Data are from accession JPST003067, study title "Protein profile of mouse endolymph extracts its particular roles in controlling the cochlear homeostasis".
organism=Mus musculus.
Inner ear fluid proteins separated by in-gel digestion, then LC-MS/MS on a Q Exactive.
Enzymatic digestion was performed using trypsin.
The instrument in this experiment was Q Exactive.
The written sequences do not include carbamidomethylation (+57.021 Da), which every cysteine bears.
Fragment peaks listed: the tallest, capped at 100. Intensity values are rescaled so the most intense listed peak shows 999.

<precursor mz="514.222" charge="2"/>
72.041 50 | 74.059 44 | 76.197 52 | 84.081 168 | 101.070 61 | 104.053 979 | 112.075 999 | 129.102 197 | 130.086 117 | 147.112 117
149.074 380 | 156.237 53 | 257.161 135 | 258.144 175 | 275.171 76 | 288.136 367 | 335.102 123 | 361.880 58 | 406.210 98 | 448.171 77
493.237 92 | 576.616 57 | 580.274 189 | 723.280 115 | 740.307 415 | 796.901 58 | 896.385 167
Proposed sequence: MK(fo)CSSMQK
How sure: fairly high
Mods: formylation on K2; Calculated monoisotopic mass: 1026.4297 Da; Protein: Albumin (Alb, P07724); Protein's organism: Mus musculus; Neutral mass: 1026.429 Da; Order not shown by the fragments: none
Identified fragments: 147.112 y_1 +K, 275.171 y_2 +Q, 406.210 y_3 +M, 493.237 y_4 +S, 580.274 y_5 +S, 740.307 y_6 +C, 896.385 y_7 +K(fo), 288.136 b_2 +MK(fo), 448.171 b_3 +C, 129.102 y_1-H2O, 130.086 y_1-NH3, 257.161 y_2-H2O, 258.144 y_2-NH3, 723.280 y_6-NH3, 335.102 int CSS, 84.081 imm(K-NH3), 101.070 imm(Q), 104.053 imm(M)